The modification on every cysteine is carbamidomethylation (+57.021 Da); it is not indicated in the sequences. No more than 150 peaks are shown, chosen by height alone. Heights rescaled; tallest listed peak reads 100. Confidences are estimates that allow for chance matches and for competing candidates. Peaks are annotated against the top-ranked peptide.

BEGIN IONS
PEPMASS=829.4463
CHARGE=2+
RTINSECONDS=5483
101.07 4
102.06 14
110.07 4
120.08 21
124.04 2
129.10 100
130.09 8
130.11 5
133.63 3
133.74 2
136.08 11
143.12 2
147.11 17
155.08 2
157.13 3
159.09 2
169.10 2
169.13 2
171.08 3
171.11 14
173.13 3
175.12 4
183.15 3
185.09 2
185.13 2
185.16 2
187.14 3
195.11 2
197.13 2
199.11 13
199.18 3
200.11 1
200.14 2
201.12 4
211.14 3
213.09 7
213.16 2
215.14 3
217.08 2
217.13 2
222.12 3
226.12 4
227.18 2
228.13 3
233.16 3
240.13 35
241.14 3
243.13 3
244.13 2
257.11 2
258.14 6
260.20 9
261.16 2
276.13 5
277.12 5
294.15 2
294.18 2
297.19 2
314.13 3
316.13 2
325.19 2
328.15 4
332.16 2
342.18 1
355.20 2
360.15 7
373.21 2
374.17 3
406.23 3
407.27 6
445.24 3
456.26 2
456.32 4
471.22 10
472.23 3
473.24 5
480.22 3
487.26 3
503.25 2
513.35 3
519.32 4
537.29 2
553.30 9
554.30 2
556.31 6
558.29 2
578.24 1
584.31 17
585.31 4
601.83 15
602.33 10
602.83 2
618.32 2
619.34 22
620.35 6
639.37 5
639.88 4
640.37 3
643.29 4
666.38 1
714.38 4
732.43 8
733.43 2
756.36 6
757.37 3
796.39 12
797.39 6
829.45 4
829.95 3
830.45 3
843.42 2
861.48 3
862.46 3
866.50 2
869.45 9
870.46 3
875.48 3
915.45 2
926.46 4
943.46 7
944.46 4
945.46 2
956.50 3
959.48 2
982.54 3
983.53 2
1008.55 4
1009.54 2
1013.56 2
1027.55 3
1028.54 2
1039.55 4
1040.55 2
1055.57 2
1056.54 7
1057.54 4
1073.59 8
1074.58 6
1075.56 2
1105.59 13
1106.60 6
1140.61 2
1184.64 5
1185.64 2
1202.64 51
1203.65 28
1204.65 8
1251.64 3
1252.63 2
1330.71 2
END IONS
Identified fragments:
- 147.11: y1+ +K
- 260.20: y2+ +I
- 407.27: y3+ +F
- 619.34: y5+ +PD
- 732.43: y6+ +L
- 861.48: y7+ +E
- 1008.55: y8+ +F
- 1105.59: y9+ +P
- 1202.64: y10+ +P
- 601.83: y10++
- 199.11: b2+ +(fo)-GI
- 328.15: b3+ +E
- 553.30: b5+ +KP
- 926.46: b8+ +PFE
- 1039.55: b9+ +L
- 129.10: y1-H2O+
- 130.09: y1-NH3+
- 1184.64: y10-H2O+
- 171.11: a2+
- 342.18: int. PPF
- 355.20: int. EKP
- 360.15: int. PDF
- 374.17: int. PFE
- 471.22: int. PPFE
- 473.24: int. LPDF
- 487.26: int. PFEL
- 584.31: int. PPFEL
- 102.06: E immonium
- 120.08: F immonium
- 130.11: y1-H2O+ isotope
- 200.11: b2+ isotope
- 472.23: int. PPFE isotope
- 554.30: b5+ isotope
- 585.31: int. PPFEL isotope
- 602.33: y10++ isotope
- 602.83: y10++ 2nd isotope
- 620.35: y5+ isotope
- 733.43: y6+ isotope
- 1040.55: b9+ isotope
- 1106.60: y9+ isotope
- 1185.64: y10-H2O+ isotope
- 1203.65: y10+ isotope
- 1204.65: y10+ 2nd isotope
Best hit: (fo)-GIEKPPFELPDFIK (fairly high, 85%)
Chemical formula: C80H120N16O22
Monoisotopic mass: 1656.8763 Da
Matched intensity: 56%
From protein: Splicing factor 3B subunit 2 (SF3B2, Q13435)
Species: Homo sapiens
Stretches of unproven order: G1-I2, P10-D11

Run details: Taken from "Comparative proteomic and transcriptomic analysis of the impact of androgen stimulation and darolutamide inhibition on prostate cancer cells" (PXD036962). Material from Homo sapiens was analysed. Sample details: strain: VCaP; material: prostate cancer cell line. Proteolytic enzyme: trypsin. Acquired on Q Exactive Plus with HCD.